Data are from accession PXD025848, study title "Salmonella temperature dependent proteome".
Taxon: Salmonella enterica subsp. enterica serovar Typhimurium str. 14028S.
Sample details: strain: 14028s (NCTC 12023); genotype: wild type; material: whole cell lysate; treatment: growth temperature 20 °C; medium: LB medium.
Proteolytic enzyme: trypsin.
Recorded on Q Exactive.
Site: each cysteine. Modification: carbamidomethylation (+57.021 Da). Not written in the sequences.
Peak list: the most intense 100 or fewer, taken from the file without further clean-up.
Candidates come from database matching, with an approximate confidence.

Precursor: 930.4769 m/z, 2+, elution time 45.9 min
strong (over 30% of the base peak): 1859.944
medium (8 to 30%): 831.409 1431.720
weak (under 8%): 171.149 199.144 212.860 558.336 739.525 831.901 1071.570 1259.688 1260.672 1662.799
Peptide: VVTEGDTSSVVNNPTGRK
Assignment confidence: 0.90
Mods: none
Molecular formula: C76H130N24O30
Calculated mass: 1858.9385 Da
Mass error: +0.4 ppm
Share of listed intensity explained: 78%
Cleavages seen: 3 of 17
Protein: Stationary-phase-induced ribosome-associated protein (sra, Q7CQJ0)
Location: 23-40
Species: Salmonella typhimurium
Precursor neutral mass: 1858.939 Da
Residues whose order the peaks leave open: T3-E4, G5-N13, P14-K18
Fragment matches:
- y5, 558.336
- y14, 1431.720
- y16++, 831.409
- b2, 199.144
- a2, 171.149
- prec, 1859.944